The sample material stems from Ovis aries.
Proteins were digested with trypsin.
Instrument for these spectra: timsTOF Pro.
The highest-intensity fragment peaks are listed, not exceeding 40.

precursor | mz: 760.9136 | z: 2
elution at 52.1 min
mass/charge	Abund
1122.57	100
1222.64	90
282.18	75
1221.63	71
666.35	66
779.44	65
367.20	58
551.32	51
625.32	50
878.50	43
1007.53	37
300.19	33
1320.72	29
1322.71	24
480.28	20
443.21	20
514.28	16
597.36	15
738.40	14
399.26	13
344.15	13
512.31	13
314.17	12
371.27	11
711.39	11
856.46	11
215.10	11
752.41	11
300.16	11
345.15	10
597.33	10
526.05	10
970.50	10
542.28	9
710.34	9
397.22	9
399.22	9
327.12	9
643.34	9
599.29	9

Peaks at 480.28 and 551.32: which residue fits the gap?
They sit 71.04 apart, and that matches alanine (A) (residue mass 71.04).

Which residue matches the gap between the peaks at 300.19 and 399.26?
The residue matching the gap of 99.07 is valine (V), residue mass 99.07.

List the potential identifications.
#1 VTVVDEVLDALYGK - confident

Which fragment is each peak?
367.20 y3, 480.28 y4, 551.32 y5, 666.35 y6, 779.44 y7, 878.50 y8, 1007.53 y9, 1122.57 y10, 1221.63 y11, 1320.72 y12, 711.39 y13++, 300.19 b3, 399.26 b4, 514.28 b5, 970.50 b9, 282.18 b3-H2O, 625.32 b6-H2O, 752.41 precursor-NH3++, 215.10 int VD, 300.16 int LDA, 314.17 int VVD, 344.15 int VDE, 399.22 int VLDA, 443.21 int VVDE, 1222.64 y11 13C

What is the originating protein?
Apoptosis-associated speck-like protein containing a CARD (JEQ12_012549, A0A6P3EGG6), residues 127 to 140.